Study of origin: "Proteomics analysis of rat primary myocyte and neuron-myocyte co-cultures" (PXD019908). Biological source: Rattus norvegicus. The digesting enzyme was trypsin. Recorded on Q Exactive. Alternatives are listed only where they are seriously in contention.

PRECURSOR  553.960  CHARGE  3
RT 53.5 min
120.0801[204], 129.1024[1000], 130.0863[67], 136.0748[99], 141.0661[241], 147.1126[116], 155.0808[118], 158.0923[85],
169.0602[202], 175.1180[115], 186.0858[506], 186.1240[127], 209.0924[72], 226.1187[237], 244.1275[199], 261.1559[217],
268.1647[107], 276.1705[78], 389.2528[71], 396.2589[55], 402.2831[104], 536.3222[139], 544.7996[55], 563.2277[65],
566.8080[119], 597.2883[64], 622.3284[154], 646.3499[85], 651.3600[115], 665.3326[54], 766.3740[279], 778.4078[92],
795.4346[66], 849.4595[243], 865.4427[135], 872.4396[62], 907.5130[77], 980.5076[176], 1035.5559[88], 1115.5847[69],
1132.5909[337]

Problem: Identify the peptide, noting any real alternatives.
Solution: ANVDKPGLVDDFKNK
Reliability: 99%

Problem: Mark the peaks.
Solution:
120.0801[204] [imm F], 129.1024[1000] [y1-H2O], 130.0863[67] [y1-NH3], 136.0748[99] [unassigned], 141.0661[241] [unassigned], 147.1126[116] [y1], 155.0808[118] [internal PG], 158.0923[85] [a2],
169.0602[202] [b2-NH3], 175.1180[115] [unassigned], 186.0858[506] [b2], 186.1240[127] [unassigned], 209.0924[72] [unassigned], 226.1187[237] [unassigned], 244.1275[199] [y2-NH3], 261.1559[217] [y2],
268.1647[107] [internal PGL], 276.1705[78] [internal FK], 389.2528[71] [y3], 396.2589[55] [internal KPGL], 402.2831[104] [unassigned], 536.3222[139] [y4], 544.7996[55] [unassigned], 563.2277[65] [unassigned],
566.8080[119] [y10 2+], 597.2883[64] [internal PGLVDD], 622.3284[154] [y11-NH3 2+], 646.3499[85] [unassigned], 651.3600[115] [unassigned], 665.3326[54] [b7-NH3], 766.3740[279] [y6], 778.4078[92] [b8-NH3],
795.4346[66] [b8], 849.4595[243] [unassigned], 865.4427[135] [y7], 872.4396[62] [unassigned], 907.5130[77] [unassigned], 980.5076[176] [unassigned], 1035.5559[88] [y9], 1115.5847[69] [y10-NH3],
1132.5909[337] [y10]